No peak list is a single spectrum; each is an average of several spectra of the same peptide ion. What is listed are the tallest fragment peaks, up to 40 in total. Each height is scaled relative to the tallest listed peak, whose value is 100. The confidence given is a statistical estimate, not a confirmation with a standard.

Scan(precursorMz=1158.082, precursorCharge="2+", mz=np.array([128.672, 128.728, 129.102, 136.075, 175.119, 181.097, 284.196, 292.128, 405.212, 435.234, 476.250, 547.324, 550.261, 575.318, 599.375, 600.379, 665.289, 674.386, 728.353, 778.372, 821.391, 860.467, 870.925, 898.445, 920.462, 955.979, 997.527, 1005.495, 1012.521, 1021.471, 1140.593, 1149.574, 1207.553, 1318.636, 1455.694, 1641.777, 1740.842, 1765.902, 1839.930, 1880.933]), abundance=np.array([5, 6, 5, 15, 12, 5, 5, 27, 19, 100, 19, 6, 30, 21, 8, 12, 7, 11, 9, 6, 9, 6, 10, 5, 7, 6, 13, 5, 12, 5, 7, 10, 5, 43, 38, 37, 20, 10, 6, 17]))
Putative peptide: YQLAVVWHGQQNLIDDPYR [99%]
Modifications: none
Molecular formula: C106H155N29O30
Intensity explained: 88%
Bond coverage: 13 of 18
Species: Escherichia coli
Order not shown by the fragments: Y1-Q2, G9-Q11, N12-L13, P17-Y18
What each peak is: 175.12 y1+, 435.23 y3+, 550.26 y4+, 665.29 y5+, 778.37 y6+, 1005.50 y8+, 1318.64 y11+, 1455.69 y12+, 728.35 y12++, 1641.78 y13+, 821.39 y13++, 1740.84 y14+, 870.93 y14++, 920.46 y15++, 955.98 y16++, 1012.52 y17++, 292.13 b2+, 405.21 b3+, 476.25 b4+, 575.32 b5+, 674.39 b6+, 860.47 b7+, 997.53 b8+, 1765.90 b15+, 1880.93 b16+, 547.32 a5+, 1149.57 precursor-NH3++, 284.20 int. LAV, 136.08 immonium Y

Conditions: Sample from Escherichia coli. Fragmentation was done with HCD.